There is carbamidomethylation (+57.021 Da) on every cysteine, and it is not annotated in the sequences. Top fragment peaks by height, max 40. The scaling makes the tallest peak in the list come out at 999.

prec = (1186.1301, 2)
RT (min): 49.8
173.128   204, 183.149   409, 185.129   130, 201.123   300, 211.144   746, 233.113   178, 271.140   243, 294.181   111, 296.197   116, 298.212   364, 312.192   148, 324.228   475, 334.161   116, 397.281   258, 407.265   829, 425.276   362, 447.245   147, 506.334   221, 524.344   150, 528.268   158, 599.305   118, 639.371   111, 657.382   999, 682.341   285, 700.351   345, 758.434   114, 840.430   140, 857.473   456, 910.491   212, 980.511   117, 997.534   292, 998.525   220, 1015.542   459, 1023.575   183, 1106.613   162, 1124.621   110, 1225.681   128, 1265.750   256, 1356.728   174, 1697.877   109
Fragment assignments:
233.113,y2 +VD
334.161,y3 +T
447.245,y4 +L
657.382,y6 +PL
758.434,y7 +T
1356.728,y13
185.129,b2 +LA
298.212,b3 +I
397.281,b4 +V
857.473,b9
1015.542,b11 +GT
1225.681,b13 +PL
639.371,y6-H2O
997.534,b11-H2O
173.128,int(TV-CO)
183.149,int(PL-CO)
201.123,int(TV)
211.144,int(PL)
294.181,int(TPL-H2O)
312.192,int(TPL)
324.228,int(PLL)
425.276,int(TPLL)
524.344,int(PLLTV)
528.268,int(PLTTD)
599.305,int(PLTTDA)
Best match: LAIVSTSNAGTPLTTDATPLLTVD
Assignment confidence: very likely, 90%
Alternative assignments: none
Mods: none
Calculated mass: 2370.2530 Da
Bond coverage: 11 of 23
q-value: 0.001
Observed mass: 2370.246 Da

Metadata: The proteins had been digested by trypsin. How were the spectra acquired? On Orbitrap Exploris 480, using HCD.